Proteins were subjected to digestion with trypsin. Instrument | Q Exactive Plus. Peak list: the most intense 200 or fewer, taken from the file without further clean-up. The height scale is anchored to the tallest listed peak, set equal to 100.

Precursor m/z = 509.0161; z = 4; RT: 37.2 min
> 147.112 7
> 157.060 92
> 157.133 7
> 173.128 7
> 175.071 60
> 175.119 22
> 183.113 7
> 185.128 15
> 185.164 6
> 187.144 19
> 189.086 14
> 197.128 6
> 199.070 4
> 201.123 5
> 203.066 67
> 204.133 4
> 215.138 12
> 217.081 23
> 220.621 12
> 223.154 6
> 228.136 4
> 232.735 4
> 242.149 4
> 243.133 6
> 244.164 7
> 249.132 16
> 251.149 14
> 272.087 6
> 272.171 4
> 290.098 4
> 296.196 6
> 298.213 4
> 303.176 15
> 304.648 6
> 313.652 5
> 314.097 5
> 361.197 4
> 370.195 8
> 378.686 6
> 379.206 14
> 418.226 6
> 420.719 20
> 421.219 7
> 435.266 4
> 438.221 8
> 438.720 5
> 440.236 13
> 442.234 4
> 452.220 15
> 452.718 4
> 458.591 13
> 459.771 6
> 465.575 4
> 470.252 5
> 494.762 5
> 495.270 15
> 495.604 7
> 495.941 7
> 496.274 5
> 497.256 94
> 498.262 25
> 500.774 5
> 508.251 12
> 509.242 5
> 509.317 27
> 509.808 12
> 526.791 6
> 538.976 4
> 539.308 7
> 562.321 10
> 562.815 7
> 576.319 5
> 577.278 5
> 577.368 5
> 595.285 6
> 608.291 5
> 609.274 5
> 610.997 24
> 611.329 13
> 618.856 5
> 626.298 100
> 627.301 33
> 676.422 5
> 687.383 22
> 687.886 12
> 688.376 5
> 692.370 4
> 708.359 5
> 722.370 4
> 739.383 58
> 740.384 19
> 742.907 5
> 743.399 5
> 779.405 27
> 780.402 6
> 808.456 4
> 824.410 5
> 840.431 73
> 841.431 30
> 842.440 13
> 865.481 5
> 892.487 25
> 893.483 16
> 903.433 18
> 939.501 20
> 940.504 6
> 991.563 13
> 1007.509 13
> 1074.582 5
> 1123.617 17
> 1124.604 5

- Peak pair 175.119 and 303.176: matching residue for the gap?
  A difference of 128.057 is observed; it matches glutamine (Q), residue mass 128.059.

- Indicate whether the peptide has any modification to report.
  None.

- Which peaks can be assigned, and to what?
  175.119 = y1 +R | 303.176 = y2 +Q | 440.236 = y3 +H | 220.621 = y3^2 | 497.256 = y4 +G | 249.132 = y4^2 | 626.298 = y5 +E | 313.652 = y5^2 | 739.383 = y6 +L | 370.195 = y6^2 | 840.431 = y7 +T | 420.719 = y7^2 | 939.501 = y8 +V | 470.252 = y8^2 | 526.791 = y9^2 +L | 1123.617 = y10 +A | 618.856 = y11^2 +I | 687.383 = y12^2 +H | 458.591 = y12^3 | 538.976 = y14^3 +IQ | 610.997 = y16^3 +SE | 203.066 = b2 +SD | 290.098 = b3 +S | 608.291 = y5-H2O | 609.274 = y5-NH3 | 304.648 = y5-H2O^2 | 742.907 = y13-NH3^2 | 272.087 = b3-H2O | 175.071 = a2 | 157.133 = int. IA-CO | 173.128 = int. VT-CO | 183.113 = int. VT-H2O | 185.128 = int. IA | 187.144 = int. TL-CO | 189.086 = int. SE-CO | 197.128 = int. TL-H2O | 199.070 = int. SE-H2O | 201.123 = int. VT | 215.138 = int. TL | 217.081 = int. SE | 223.154 = int. HI-CO | 242.149 = int. IQ | 243.133 = int. EI | 251.149 = int. HI | 298.213 = int. IAL | 379.206 = int. IQH | 508.251 = int. EIQH | 421.219 = y7^2 iso1 | 498.262 = y4 iso1 | 539.308 = y14^3 iso1 | 611.329 = y16^3 iso1 | 627.301 = y5 iso1 | 687.886 = y12^2 iso1 | 740.384 = y6 iso1 | 841.431 = y7 iso1 | 842.440 = y7 iso2 | 940.504 = y8 iso1

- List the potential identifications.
  SDSEIQHIALVTLEGHQR
Chance of being right: 99%

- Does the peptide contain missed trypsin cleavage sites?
  No.

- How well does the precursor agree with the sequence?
  Since the calculated m/z is 509.0157, the error works out to +0.8 ppm.

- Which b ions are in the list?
  b2 and b3.

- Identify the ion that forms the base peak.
  m/z 626.298, ion y5, the last 5 residues (EGHQR), charge 1+.